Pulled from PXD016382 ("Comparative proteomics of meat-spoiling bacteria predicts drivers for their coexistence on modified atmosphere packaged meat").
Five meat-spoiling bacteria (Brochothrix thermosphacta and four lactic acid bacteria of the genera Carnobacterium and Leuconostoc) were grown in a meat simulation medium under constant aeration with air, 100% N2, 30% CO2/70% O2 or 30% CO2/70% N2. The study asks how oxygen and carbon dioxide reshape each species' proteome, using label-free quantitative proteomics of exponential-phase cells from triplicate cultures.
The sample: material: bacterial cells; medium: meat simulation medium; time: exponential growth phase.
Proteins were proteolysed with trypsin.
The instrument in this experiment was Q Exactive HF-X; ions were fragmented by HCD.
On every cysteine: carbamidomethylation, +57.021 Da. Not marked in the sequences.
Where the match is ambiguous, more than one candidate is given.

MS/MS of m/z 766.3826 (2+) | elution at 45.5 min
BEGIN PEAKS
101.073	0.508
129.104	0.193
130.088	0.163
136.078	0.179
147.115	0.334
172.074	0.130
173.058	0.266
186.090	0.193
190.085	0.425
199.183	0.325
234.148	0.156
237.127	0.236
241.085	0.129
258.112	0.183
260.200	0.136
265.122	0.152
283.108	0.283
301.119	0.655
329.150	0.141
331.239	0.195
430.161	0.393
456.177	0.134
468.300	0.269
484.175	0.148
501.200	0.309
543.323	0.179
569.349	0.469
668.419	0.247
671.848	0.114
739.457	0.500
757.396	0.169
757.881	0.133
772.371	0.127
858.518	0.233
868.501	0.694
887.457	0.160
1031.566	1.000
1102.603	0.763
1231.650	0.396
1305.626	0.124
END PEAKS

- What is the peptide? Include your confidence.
  DGQEAYEAVTHALK
Probability: 99%

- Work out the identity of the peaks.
  y9 (1031.566); y10 (1102.603); y8 (868.501); b3 (301.119); immonium Q (101.073); y7 (739.457); y5 (569.349); y11 (1231.650); b4 (430.161); y1 (147.115); b5 (501.200); b3-H2O (283.108); y4 (468.300); b2 (173.058); y6 (668.419); y3 (331.239); y1-H2O (129.104); GQ internal (186.090); QE internal (258.112); immonium Y (136.078); y1-NH3 (130.088); b5-NH3 (484.175); QEA internal (329.150); y2 (260.200); y12-NH3++ (671.848)